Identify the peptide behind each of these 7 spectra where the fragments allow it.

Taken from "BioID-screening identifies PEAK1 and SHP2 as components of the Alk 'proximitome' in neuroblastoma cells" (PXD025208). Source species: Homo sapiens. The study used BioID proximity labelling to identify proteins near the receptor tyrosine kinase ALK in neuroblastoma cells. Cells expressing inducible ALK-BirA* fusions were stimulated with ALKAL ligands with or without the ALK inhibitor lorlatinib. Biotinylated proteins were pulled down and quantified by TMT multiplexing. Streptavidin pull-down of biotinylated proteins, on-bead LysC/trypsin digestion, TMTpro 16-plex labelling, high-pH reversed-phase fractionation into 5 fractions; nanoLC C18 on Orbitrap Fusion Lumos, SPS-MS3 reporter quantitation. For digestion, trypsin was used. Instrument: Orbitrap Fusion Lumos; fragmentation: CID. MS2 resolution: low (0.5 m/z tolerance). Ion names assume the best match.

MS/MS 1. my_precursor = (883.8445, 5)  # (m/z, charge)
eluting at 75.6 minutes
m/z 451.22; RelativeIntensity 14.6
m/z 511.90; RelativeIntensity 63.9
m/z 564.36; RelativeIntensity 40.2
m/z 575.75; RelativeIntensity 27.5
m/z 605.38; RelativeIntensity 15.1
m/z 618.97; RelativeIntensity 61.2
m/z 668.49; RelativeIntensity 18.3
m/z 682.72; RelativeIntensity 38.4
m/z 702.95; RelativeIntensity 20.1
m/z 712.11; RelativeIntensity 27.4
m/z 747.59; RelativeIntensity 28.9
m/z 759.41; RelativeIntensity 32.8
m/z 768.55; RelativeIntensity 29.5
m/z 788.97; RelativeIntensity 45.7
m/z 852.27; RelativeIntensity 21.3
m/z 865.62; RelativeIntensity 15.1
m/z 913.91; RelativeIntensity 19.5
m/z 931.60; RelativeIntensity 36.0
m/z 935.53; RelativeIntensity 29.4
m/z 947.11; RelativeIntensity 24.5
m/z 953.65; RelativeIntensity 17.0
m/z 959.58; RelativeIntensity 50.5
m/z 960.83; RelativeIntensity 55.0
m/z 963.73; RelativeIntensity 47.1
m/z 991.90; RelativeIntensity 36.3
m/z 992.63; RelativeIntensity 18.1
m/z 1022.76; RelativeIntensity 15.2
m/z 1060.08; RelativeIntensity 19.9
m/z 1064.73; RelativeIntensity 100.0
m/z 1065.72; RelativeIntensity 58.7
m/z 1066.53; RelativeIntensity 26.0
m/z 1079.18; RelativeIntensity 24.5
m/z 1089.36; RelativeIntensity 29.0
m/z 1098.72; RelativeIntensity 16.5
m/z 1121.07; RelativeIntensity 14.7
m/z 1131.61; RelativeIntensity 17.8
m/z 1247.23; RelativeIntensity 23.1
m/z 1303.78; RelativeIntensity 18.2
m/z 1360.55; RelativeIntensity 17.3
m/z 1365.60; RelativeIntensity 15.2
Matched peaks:
451.22 y1
564.36 y2
511.90 y6 2+
992.63 y25 3+
1079.18 b16 2+
668.49 b3-H2O
1365.60 b9-NH3
1022.76 y6 or b15 2+
Possible identities:
1) [+304.2071]-HFPC[+45.9877]GNVNYGYQQQGLPLEAATAPGAGHYEDTILK[+304.2071] selected as M+1 60%

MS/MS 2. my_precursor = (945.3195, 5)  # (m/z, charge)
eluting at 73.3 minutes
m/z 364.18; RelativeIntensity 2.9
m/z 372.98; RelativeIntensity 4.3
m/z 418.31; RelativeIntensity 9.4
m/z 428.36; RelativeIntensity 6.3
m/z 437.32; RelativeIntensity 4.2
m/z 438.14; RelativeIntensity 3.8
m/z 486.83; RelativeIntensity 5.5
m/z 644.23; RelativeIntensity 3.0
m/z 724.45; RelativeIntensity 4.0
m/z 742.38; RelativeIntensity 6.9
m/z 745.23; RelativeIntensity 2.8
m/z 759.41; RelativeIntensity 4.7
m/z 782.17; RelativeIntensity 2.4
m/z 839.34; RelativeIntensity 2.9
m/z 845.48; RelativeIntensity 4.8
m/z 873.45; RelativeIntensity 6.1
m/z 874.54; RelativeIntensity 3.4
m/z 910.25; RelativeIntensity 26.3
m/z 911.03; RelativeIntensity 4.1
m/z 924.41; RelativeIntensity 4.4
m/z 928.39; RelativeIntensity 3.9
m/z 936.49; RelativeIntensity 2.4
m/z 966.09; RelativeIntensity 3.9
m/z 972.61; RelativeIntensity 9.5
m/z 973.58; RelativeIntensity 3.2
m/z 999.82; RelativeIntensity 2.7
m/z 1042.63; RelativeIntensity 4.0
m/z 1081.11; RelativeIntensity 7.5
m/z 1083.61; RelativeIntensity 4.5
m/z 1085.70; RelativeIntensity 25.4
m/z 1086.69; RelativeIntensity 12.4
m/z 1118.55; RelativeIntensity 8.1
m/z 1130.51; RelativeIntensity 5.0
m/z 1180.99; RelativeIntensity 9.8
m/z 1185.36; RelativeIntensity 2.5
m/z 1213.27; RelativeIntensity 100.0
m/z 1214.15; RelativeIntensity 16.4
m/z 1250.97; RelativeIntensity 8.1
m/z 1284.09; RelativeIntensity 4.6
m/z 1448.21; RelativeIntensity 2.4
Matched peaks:
1083.61 y14 2+
1448.21 y18 2+
966.09 y18 3+
999.82 y19 3+
1081.11 y21 3+
1118.55 y22 3+
1180.99 y24 3+
1213.27 y25 3+
1250.97 y26 3+
418.31 b1
644.23 b3
873.45 b5
972.61 b6
1085.70 b7
845.48 a5
874.54 b5 iso1
973.58 b6 iso1
1086.69 b7 iso1
Possible identities:
1) [+304.2071]-LPETQVLPGEIDETPLSK[+304.2071]PGHDLASMEDK[+304.2071]TEK[+304.2071] selected as M+1 90%
Monoisotopic mass: 4720.5627 Da

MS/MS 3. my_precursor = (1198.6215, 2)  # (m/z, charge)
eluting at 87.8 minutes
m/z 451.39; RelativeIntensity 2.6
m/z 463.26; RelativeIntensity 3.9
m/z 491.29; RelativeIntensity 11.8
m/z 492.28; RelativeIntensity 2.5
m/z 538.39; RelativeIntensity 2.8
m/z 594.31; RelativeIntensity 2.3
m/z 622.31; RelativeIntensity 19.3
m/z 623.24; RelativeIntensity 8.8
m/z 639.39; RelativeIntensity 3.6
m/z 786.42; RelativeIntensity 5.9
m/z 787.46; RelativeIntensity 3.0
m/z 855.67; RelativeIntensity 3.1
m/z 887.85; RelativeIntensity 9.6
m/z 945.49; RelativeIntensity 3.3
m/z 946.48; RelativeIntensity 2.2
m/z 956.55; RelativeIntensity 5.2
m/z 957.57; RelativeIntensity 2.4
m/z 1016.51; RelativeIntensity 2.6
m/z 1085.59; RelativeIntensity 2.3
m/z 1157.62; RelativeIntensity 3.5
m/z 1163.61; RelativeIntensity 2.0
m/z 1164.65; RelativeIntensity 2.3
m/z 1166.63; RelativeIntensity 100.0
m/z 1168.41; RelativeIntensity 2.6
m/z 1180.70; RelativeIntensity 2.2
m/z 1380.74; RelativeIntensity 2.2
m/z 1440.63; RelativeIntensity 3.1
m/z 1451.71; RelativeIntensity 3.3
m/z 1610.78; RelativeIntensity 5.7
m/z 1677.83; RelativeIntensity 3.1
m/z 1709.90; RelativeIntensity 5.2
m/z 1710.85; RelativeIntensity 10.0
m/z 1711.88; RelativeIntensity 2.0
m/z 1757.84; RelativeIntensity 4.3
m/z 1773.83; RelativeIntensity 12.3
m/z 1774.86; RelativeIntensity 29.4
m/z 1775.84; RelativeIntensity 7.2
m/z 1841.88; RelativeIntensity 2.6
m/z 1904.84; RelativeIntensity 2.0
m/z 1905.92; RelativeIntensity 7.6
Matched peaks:
451.39 y1
538.39 y2
639.39 y3
786.42 y4
956.55 y6
1085.59 y7
1773.83 y13
887.85 y13 2+
1904.84 y14
491.29 b1
622.31 b2
945.49 b5
1016.51 b6
1163.61 b7
463.26 a1
594.31 a2
492.28 b1 iso1
623.24 b2 iso1
787.46 y4 iso1
946.48 b5 iso1
957.57 y6 iso1
Possible identities:
1) [+304.2071]-WMPPEAFM[+15.9949]EGIFTSK[+304.2071] selected as M+1 99%
Monoisotopic mass: 2394.2249 Da

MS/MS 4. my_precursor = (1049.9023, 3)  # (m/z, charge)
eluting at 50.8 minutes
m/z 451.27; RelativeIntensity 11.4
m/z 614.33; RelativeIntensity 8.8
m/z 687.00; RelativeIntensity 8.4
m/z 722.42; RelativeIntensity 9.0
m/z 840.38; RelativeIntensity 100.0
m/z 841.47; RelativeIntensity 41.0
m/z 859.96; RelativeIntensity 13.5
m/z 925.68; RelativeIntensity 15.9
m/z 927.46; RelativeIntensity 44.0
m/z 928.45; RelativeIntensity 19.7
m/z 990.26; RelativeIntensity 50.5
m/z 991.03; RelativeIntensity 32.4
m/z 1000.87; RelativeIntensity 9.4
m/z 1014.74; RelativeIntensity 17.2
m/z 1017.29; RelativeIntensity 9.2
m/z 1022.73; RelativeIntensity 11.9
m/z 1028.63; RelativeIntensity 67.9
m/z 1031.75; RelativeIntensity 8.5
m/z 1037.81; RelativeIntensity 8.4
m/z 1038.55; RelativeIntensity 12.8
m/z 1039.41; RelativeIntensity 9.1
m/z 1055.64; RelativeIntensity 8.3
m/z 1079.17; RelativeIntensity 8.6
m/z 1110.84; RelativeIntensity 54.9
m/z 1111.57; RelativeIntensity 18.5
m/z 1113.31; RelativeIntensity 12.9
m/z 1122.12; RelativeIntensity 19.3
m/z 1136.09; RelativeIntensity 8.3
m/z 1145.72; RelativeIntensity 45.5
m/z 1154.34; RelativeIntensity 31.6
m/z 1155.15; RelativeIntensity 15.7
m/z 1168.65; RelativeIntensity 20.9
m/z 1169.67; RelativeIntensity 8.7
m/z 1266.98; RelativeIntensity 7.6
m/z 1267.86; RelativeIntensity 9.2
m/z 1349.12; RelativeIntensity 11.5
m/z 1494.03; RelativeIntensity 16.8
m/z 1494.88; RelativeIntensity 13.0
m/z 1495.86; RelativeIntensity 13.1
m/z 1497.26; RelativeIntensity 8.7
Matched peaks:
451.27 y1
614.33 y2
840.38 y4
927.46 y5
1055.64 y6
1168.65 y7
687.00 b6 2+
722.42 b7 2+
859.96 b9 2+
925.68 b10 2+
990.26 b11 2+
1110.84 b13 2+
1154.34 b14 2+
1266.98 b16 2+
1349.12 b17 2+
1038.55 y6-NH3
841.47 y4 iso1
928.45 y5 iso1
1039.41 y6-NH3 iso1
1169.67 y7 iso1
Possible identities:
1) [+304.2071]-K[+304.2071]HQELQAM[+15.9949]QMELQSPEYK[+304.2071] selected as M+1 98%
Monoisotopic mass: 3145.6722 Da

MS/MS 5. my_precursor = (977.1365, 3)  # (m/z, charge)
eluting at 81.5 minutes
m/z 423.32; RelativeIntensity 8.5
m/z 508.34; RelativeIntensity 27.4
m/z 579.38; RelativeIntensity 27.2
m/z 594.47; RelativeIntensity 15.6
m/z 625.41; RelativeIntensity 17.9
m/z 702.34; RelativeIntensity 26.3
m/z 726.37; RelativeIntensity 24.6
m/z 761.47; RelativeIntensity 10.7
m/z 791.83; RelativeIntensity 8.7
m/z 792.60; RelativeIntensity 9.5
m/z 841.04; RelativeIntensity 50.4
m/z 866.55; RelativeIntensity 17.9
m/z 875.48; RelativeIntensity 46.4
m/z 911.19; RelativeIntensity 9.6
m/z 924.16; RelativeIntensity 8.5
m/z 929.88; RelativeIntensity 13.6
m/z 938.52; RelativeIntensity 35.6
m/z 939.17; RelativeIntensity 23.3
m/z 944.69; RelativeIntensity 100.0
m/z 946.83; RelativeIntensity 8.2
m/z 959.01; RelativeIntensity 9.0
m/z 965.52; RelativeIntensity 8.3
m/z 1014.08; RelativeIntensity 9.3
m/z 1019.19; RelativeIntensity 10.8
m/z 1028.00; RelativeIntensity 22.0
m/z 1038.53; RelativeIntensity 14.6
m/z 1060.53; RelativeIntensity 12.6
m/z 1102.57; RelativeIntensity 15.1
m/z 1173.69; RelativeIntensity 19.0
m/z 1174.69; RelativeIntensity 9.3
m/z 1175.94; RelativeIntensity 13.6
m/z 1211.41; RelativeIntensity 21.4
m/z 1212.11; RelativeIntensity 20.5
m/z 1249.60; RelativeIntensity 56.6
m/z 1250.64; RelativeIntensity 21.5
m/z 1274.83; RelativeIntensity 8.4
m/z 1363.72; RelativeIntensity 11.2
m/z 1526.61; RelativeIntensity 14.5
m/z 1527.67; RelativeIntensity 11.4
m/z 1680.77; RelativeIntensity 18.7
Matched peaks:
508.34 y2
579.38 y3
726.37 y4
875.48 y5
1038.53 y6
1249.60 y8
625.41 y8 2+
1363.72 y9
1526.61 y10
594.47 b7 2+
702.34 b9 2+
1680.77 b11
841.04 b11 2+
946.83 b13 2+
1028.00 b14 2+
1102.57 b15 2+
1175.94 b16 2+
1211.41 b17 2+
423.32 b5-H3PO4 2+
791.83 b11-H3PO4 2+
1019.19 b14-H2O 2+
944.69 parent-H3PO4 3+
1250.64 y8 iso1
1527.67 y10 iso1
Possible identities:
1) [+304.2071]-LRTS[+79.9663]TIMTDYNPNYC[+45.9877]FAGK[+304.2071] 50%
2) [+304.2071]-LRT[+79.9663]STIMTDYNPNYC[+45.9877]FAGK[+304.2071] 20%
3) [+304.2071]-LRTST[+79.9663]IMTDYNPNYC[+45.9877]FAGK[+304.2071] 20%
Too few site-determining ions to place the modification firmly.

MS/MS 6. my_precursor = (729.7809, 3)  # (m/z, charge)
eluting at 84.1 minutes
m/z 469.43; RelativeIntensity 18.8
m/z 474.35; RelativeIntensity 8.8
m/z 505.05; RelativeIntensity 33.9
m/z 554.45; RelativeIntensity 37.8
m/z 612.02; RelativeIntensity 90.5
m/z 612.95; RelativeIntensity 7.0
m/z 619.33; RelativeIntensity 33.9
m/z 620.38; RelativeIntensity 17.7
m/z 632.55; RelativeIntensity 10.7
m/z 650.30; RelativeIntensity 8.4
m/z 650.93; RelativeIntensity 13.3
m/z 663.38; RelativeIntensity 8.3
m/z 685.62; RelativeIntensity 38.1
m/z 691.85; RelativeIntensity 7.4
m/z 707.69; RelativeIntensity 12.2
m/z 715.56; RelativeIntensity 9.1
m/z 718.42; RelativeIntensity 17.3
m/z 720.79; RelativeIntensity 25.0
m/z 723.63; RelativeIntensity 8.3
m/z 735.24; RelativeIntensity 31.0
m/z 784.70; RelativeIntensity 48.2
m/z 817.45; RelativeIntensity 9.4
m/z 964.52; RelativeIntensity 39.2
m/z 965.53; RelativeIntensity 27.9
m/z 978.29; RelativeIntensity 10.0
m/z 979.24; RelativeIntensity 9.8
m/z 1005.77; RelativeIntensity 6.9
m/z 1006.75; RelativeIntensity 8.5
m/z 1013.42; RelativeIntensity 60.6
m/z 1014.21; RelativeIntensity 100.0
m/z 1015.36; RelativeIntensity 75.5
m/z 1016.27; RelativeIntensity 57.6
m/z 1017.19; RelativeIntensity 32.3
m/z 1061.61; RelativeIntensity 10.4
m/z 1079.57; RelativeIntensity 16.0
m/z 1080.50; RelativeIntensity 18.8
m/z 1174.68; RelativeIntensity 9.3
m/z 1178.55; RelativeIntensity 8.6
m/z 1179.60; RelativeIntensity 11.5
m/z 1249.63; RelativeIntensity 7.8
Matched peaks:
619.33 y5
718.42 y6
817.45 y7
964.52 y8
1079.57 y9
1178.55 y10
1249.63 y11
469.43 b3 2+
505.05 b4 2+
554.45 b5 2+
612.02 b6 2+
685.62 b7 2+
735.24 b8 2+
784.70 b9 2+
1006.75 b13 2+
1061.61 y9-H2O
723.63 parent-H2O 3+
620.38 y5 iso1
965.53 y8 iso1
Possible identities:
1) [+304.2071]-K[+304.2071]SLAVDFVVPSLFR selected as M+1 99%
Monoisotopic mass: 2185.3120 Da

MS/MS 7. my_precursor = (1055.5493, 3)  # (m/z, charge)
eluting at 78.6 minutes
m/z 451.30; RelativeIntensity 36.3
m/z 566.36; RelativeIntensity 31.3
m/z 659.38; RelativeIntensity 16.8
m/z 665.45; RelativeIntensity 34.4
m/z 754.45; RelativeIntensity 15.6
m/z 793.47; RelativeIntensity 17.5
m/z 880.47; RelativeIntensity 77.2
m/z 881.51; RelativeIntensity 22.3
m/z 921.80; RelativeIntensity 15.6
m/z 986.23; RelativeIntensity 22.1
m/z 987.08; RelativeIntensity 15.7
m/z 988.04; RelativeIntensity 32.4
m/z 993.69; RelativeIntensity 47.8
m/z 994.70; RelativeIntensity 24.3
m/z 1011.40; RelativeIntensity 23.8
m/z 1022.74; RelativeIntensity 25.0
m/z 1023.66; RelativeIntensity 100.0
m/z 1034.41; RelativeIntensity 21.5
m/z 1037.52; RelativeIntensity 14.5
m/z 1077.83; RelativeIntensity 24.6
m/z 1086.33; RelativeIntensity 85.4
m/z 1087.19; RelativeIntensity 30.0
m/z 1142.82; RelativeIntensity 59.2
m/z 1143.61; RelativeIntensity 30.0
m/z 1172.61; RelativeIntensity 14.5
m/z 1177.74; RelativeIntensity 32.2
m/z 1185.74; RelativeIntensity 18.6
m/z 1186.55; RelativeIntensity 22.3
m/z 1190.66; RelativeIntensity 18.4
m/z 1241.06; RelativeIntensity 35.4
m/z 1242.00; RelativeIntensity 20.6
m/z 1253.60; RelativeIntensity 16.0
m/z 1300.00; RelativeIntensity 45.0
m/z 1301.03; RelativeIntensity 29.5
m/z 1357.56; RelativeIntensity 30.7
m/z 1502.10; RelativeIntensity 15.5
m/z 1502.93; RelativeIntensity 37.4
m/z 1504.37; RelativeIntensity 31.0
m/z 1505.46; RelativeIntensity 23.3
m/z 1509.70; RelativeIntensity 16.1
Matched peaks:
451.30 y1
566.36 y2
665.45 y3
793.47 y4
880.47 y5
993.69 y6
1022.74 y15 2+
1253.60 y19 2+
659.38 b3
754.45 b11 2+
921.80 b13 2+
1142.82 b17 2+
1186.55 b18 2+
1300.00 b20 2+
1357.56 b21 2+
1177.74 b18-H2O 2+
881.51 y5 iso1
994.70 y6 iso1
Possible identities:
1) [+304.2071]-LIQPHVQASN[+0.9840]NC[+45.9877]WEEAISQVDK[+304.2071] 35%
2) [+304.2071]-LIQPHVQASNN[+0.9840]C[+45.9877]WEEAISQVDK[+304.2071] 35%
3) [+304.2071]-LIQPHVQ[+0.9840]ASNNC[+45.9877]WEEAISQVDK[+304.2071] 10%
4) [+304.2071]-LIQPHVQASNNC[+45.9877]WEEAISQVDK[+304.2071] selected as M+1 5%
Deamidation and a 13C precursor both add about 1 Da.